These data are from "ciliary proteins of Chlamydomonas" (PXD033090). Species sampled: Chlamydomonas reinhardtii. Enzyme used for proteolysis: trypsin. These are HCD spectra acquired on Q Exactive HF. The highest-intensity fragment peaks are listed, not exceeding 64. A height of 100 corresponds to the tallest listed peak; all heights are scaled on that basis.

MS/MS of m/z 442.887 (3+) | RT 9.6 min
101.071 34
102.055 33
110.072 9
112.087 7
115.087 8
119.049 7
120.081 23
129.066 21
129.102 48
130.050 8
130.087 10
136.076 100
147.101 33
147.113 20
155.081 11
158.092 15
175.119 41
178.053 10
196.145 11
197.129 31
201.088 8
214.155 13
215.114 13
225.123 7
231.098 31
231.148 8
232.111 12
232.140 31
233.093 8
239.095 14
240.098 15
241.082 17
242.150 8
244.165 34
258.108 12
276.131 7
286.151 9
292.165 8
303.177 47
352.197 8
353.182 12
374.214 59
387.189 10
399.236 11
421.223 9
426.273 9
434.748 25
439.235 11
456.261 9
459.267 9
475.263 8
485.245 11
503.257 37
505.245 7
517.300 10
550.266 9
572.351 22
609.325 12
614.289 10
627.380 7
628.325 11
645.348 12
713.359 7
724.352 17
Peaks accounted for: 136.076 is imm. Y; 374.214 is y4; 303.177 is y3; 175.119 is y1; 503.257 is y5; 101.071 is imm. Q; 102.055 is imm. E; 232.140 is y2; 120.081 is imm. F; 158.092 is y1-NH3; 215.114 is y2-NH3; 485.245 is y5-H2O; 439.235 is b3; 614.289 is y6-NH3; 286.151 is y3-NH3; 421.223 is b3-H2O; 550.266 is b4-NH3; 292.165 is b2; 112.087 is imm. R-NH3
Rank 1: KYFQEQEAAGR
Conf.: confident, 99%
Share of listed intensity explained: 45%; Backbone bonds with an ion: 7 of 10; From protein: Uncharacterized protein (CHLRE_12g498200v5, A8JGK2); Location: 31-41; Measured neutral mass: 1325.639 Da